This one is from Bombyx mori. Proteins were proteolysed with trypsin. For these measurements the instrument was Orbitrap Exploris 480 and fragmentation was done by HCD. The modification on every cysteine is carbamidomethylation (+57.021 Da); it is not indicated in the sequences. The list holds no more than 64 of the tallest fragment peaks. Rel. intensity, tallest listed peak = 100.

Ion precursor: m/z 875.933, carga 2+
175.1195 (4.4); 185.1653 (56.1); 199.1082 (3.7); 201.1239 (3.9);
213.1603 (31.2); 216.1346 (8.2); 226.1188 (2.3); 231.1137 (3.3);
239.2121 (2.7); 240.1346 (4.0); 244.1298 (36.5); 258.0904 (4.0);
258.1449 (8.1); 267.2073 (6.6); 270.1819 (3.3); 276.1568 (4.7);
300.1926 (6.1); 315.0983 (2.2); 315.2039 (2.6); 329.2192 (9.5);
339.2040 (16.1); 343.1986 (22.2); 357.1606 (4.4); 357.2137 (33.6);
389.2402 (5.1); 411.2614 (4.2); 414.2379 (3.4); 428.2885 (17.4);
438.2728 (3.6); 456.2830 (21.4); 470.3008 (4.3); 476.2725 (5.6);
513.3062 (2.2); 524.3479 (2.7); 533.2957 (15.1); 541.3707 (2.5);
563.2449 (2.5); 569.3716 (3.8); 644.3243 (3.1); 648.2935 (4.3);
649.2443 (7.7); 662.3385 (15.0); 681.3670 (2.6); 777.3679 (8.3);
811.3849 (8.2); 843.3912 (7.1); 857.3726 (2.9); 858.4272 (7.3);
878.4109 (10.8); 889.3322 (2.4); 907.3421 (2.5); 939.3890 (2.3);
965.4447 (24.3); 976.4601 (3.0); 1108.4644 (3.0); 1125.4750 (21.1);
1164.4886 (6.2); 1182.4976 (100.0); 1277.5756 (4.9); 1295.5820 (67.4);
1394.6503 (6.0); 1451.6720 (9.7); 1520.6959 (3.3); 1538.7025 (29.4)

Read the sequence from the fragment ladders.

With m/z 875.933 and charge 2+, the precursor has a neutral mass of 1749.851 Da.

Start at 19.018 (water plus a proton) and follow the y series from the C-terminus:
y2 276.1568: +257.1390 = a mass that would fit E + K, or R + T
y3 389.2402: +113.0834 = L/I
y4 476.2725: +87.0323 = S
y5 533.2957: +57.0232 = G
y6 662.3385: +129.0428 = E
y7 777.3679: +115.0294 = D
y8 878.4109: +101.0430 = T
y9 965.4447: +87.0338 = S
y10 1125.4750: +160.0303 = C(+57.02)
y11 1182.4976: +57.0226 = G
y12 1295.5820: +113.0844 = L/I
y13 1394.6503: +99.0683 = V
y14 1451.6720: +57.0217 = G
y15 1538.7025: +87.0305 = S
Delta (MH+ - last y): 212.16 = a mass that would fit L/I + V

b ladder as read from the N-terminus, with a proton (1.007) as the base:
b2 213.1603: +212.1530 = a mass that would fit L/I + V
b3 300.1926: +87.0323 = S
b4 357.2137: +57.0211 = G
b5 456.2830: +99.0693 = V
b6 569.3716: +113.0886 = L/I

Reading, N- to C-terminus: (212.1530 Da)SGVLGCSTDEGSL(257.1390 Da) (unresolved stretches are given as masses). Mass does not tell L from I, so L stands for either.

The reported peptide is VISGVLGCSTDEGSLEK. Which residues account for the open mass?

Gap 212.1530 -> VI (212.152)
Gap 257.1390 -> EK (257.138)
The whole peptide comes to 1749.845 Da, against 1749.851 measured.

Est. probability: 99%
Annotation: 276.1568 = y2; 389.2402 = y3; 476.2725 = y4; 533.2957 = y5; 662.3385 = y6; 777.3679 = y7; 878.4109 = y8; 965.4447 = y9; 1125.4750 = y10; 563.2449 = y10++; 1182.4976 = y11; 1295.5820 = y12; 648.2935 = y12++; 1394.6503 = y13; 1451.6720 = y14; 1538.7025 = y15; 213.1603 = b2; 300.1926 = b3; 357.2137 = b4; 456.2830 = b5; 569.3716 = b6; 258.1449 = y2-H2O; 644.3243 = y6-H2O; 1164.4886 = y11-H2O; 1277.5756 = y12-H2O; 1520.6959 = y15-H2O; 339.2040 = b4-H2O; 438.2728 = b5-H2O; 185.1653 = a2; 329.2192 = a4; 428.2885 = a5; 541.3707 = a6; 201.1239 = int(IS); 226.1188 = int(SGV-H2O); 244.1298 = int(SGV); 270.1819 = int(GVL)